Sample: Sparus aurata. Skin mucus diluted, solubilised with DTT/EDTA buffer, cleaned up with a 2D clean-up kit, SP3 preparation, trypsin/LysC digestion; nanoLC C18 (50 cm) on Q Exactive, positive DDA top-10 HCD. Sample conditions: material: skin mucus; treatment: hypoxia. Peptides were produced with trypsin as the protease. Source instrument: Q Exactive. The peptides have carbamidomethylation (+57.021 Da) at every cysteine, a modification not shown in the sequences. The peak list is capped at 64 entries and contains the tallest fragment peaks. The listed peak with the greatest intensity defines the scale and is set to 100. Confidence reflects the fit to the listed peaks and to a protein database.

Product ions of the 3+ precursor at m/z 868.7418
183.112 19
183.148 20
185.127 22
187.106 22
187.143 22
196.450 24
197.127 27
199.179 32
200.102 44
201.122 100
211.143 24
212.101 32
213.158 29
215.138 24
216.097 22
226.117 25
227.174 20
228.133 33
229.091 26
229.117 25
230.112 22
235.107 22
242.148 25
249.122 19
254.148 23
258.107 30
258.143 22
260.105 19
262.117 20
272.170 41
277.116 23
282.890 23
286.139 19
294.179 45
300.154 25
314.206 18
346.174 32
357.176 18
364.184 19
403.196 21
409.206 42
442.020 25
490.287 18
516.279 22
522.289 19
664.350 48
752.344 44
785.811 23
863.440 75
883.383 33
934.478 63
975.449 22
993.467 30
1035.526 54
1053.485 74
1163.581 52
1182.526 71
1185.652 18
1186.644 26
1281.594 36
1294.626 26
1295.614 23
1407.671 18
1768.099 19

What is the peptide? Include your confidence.
TVLSANMEFMAQVEGLMDDIDFK
Match confidence: 99%

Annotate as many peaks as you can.
| m/z | ion |
|---|---|
| 201.122 | b2 |
| 1053.485 | y9 |
| 1182.526 | y10 |
| 294.179 | y2 |
| 752.344 | y6 |
| 409.206 | y3 |
| 1281.594 | y11 |
| 883.383 | y7 |
| 993.467 | b9 |
| 300.154 | int(EGL) |
| 975.449 | b9-H2O |
| 286.139 | int(VEG) |
| 522.289 | y4 |
| 183.112 | b2-H2O |
| 314.206 | b3 |
| 357.176 | int(QVE) |